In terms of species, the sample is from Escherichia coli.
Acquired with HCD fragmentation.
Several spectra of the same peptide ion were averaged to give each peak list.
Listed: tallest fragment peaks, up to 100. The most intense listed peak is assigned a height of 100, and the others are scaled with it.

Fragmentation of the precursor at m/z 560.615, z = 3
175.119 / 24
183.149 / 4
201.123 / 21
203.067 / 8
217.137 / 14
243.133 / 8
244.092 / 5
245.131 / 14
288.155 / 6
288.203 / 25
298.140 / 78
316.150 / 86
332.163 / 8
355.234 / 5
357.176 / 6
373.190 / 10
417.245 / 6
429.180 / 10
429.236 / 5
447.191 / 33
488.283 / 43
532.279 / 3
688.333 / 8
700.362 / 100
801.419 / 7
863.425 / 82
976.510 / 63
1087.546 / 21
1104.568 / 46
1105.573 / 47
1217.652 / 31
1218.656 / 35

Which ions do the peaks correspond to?
ion	m/z
y1	175.119
int(SL)	201.123
b2	203.067
int(EL)	243.133
a3	288.155
y2	288.203
b3-18	298.140
b3	316.150
int(LQL)	355.234
y3	417.245
int(YPDA)	447.191
y4	488.283
y6	700.362
y7	863.425
y8	976.510
y9-17	1087.546
y9	1104.568
y9 M+1	1105.573
y10	1217.652
y10 M+1	1218.656

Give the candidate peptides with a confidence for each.
1) DSLM[Oxidation]LQLYPDAELR, 0.99

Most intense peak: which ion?
m/z 700.362 is labelled y6, which refers to the last 6 residues (PDAELR), charge 1+.

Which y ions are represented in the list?
y1, y2, y3, y4, y6, y7, y8, y9 and y10.